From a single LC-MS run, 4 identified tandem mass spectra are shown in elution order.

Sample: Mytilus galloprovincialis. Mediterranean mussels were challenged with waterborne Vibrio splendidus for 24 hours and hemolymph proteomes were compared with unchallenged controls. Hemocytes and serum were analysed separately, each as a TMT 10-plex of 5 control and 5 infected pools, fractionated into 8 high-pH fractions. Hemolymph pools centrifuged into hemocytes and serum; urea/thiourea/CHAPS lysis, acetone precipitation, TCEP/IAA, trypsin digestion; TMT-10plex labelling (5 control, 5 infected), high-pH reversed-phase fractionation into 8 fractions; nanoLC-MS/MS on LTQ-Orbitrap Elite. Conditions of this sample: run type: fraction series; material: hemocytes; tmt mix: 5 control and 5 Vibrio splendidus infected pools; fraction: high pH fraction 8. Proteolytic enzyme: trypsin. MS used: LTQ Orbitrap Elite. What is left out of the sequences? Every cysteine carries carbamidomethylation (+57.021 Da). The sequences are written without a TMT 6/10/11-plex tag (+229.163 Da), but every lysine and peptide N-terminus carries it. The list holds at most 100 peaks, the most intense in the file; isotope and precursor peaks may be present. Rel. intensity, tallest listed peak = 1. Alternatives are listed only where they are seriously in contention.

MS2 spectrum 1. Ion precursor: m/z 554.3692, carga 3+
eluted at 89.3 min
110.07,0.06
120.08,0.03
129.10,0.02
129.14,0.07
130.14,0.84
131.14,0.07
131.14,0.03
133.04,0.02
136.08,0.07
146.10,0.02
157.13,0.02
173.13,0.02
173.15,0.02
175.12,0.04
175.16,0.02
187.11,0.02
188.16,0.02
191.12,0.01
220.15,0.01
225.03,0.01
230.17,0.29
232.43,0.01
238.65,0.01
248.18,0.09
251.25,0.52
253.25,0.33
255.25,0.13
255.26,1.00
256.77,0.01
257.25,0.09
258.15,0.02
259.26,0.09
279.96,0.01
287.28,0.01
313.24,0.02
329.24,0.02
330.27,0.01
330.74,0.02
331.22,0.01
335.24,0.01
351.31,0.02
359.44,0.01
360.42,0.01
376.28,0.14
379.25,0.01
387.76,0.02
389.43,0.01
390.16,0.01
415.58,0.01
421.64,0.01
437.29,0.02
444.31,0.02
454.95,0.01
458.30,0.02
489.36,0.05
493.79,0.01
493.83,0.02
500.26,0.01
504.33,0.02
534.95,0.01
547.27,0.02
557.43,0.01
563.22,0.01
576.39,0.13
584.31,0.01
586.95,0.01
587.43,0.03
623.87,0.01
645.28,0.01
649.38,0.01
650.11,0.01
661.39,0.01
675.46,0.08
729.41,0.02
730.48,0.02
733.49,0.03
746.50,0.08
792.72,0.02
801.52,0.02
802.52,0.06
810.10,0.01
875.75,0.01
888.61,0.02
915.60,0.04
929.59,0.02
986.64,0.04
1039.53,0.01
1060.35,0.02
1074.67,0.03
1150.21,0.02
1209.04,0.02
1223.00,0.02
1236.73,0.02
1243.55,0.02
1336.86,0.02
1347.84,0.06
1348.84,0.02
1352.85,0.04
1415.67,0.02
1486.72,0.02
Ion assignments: 130.14 tag reporter | 230.17 intact tag | 376.28 y(1) | 576.39 y(3) | 675.46 y(4) | 746.50 y(5) | 131.14 tag reporter | 129.14 tag reporter | 802.52 b(3) | 489.36 y(2) | 986.64 b(5) | 915.60 b(4) | 587.43 b(1) | 131.14 tag reporter | 1074.67 y(8) | 493.83 b(5)^2 | 458.30 b(4)^2
Best candidate: KTNIAVSLK, almost certain, 99%
Molecular formula: C67[13C]12H140N15[15N]3O19
Backbone bonds with an ion: 7 of 8
Protein match: Copper transport protein ATOX1 (MGAL_10B009303, A0A8B6D2Y5)
Taxon: Mytilus galloprovincialis

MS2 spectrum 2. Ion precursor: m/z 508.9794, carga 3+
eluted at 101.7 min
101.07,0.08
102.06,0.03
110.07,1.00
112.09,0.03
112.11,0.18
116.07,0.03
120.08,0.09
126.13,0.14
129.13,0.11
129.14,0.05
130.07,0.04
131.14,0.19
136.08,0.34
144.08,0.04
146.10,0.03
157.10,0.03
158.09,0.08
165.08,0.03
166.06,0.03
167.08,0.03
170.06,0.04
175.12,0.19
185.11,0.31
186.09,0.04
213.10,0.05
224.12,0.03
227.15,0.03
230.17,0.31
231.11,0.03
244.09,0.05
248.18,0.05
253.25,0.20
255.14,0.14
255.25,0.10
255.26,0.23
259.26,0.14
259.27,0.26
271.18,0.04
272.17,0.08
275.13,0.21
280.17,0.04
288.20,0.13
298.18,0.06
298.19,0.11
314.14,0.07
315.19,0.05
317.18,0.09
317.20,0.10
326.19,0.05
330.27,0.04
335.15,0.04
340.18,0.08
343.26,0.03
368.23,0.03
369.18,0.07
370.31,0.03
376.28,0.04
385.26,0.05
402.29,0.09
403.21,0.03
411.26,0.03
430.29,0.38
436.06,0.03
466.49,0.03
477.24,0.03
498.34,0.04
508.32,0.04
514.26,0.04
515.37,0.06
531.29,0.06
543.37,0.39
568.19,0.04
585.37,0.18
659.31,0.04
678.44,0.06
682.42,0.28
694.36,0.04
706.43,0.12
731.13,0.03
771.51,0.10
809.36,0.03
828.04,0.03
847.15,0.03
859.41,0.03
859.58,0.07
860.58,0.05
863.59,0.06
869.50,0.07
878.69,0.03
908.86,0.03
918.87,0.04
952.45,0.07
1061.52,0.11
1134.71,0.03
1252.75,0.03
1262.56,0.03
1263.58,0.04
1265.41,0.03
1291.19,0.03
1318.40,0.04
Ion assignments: 110.07 Imm-H | 543.37 b(3) | 430.29 b(2) | 136.08 Imm-Y | 230.17 intact tag | 682.42 y(6) | 175.12 y(1) | 131.14 tag reporter | 585.37 y(5) | 255.14 y(2)-NH3 | 126.13 tag reporter | 706.43 b(4) | 129.13 tag reporter | 317.20 b(1) | 402.29 a(2) | 158.09 y(1)-NH3 | 272.17 y(2) | 515.37 a(3) | 678.44 a(4) | 298.18 int(PSI) | 129.14 tag reporter | 385.26 y(3) | 280.17 int(PSI-H2O) | 508.32 int(PSILP) | 498.34 y(4) | 368.23 y(3)-NH3 | 112.09 Imm-R-NH3 | 411.26 int(PSIL)
Best candidate: SIIYHPSILPR, highly likely, 90%
Molecular formula: C69[13C]4H118N17[15N]O17
Backbone bonds with an ion: 10 of 10
Protein match: Formyltetrahydrofolate dehydrogenase (MGAL_10B092201A, A0A8B6EX80)
Taxon: Mytilus galloprovincialis

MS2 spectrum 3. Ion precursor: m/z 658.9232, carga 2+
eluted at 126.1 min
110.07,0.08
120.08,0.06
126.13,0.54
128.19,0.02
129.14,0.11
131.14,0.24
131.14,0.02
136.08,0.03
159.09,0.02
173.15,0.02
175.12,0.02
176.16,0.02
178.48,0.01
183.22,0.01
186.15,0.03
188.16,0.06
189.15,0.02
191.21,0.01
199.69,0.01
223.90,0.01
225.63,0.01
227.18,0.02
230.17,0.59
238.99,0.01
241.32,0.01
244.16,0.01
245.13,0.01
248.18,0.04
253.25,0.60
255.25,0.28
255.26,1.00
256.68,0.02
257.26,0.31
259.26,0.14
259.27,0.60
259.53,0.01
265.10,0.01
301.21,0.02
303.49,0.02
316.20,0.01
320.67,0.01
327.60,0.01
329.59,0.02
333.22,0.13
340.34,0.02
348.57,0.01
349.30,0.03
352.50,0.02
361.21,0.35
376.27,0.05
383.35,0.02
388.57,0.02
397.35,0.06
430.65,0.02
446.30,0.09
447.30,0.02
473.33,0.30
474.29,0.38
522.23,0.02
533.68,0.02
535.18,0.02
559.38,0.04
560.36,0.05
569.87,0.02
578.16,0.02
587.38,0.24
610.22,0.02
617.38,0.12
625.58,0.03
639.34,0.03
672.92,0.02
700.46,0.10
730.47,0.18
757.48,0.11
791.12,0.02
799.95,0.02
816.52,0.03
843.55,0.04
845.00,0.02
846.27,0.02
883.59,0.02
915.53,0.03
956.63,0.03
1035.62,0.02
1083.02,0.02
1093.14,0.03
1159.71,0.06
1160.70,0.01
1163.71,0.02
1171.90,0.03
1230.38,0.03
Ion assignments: 230.17 intact tag | 126.13 tag reporter | 474.29 b(2) | 361.21 b(1) | 473.33 y(2) | 587.38 b(3) | 131.14 tag reporter | 730.47 y(5) | 333.22 a(1) | 617.38 y(4) | 129.14 tag reporter | 757.48 b(5) | 700.46 b(4) | 446.30 a(2) | 376.27 y(1) | 560.36 y(3) | 843.55 y(6) | 559.38 a(3) | 956.63 y(7) | 131.14 tag reporter | 447.30 a(2) isotope
Best candidate: MLILGSPK, almost certain, 99%
Molecular formula: C55[13C]8H111N11[15N]2O14S
Backbone bonds with an ion: 7 of 7
Protein match: Glycoside hydrolase family 5 domain-containing protein (MGAL_10B049370, A0A8B6EGW6)
Taxon: Mytilus galloprovincialis

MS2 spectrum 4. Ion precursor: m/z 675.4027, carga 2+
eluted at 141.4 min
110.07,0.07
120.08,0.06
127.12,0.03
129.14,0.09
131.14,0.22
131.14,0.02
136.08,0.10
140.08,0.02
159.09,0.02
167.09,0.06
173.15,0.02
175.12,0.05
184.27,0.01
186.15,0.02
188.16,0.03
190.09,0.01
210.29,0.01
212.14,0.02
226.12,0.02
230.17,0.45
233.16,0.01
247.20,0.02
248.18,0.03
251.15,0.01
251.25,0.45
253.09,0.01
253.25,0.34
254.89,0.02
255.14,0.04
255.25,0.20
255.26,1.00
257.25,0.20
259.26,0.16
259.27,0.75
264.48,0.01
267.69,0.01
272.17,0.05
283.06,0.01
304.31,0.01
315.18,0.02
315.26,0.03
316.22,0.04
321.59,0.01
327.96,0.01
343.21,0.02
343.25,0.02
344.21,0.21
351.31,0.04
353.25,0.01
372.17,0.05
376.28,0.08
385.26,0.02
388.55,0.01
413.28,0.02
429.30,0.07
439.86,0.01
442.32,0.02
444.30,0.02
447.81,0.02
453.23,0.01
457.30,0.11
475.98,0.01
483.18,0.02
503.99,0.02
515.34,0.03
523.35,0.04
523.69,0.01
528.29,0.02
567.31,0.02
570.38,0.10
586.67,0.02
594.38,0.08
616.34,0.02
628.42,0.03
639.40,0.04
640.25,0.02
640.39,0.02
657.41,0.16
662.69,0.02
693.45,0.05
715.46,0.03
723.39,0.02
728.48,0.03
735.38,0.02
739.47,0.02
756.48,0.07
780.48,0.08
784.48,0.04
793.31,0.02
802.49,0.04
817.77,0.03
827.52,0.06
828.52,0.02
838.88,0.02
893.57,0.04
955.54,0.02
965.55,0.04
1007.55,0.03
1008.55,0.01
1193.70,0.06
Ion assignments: 230.17 intact tag | 131.14 tag reporter | 136.08 Imm-Y | 129.14 tag reporter | 272.17 y(2) | 175.12 y(1) | 255.14 y(2)-NH3 | 802.49 b(6) | 784.48 b(6)-H2O | 965.55 b(7) | 1007.55 y(9) | 628.42 b(4) | 515.34 b(3) | 715.46 b(5) | 127.12 tag reporter | 315.26 a(1) | 343.25 b(1) | 444.30 b(2) | 131.14 tag reporter | 385.26 y(3) | 1008.55 y(9) isotope
Best candidate: LTALSSYIPR, highly likely, 90%
Molecular formula: C59[13C]4H105N14[15N]O17
Backbone bonds with an ion: 9 of 9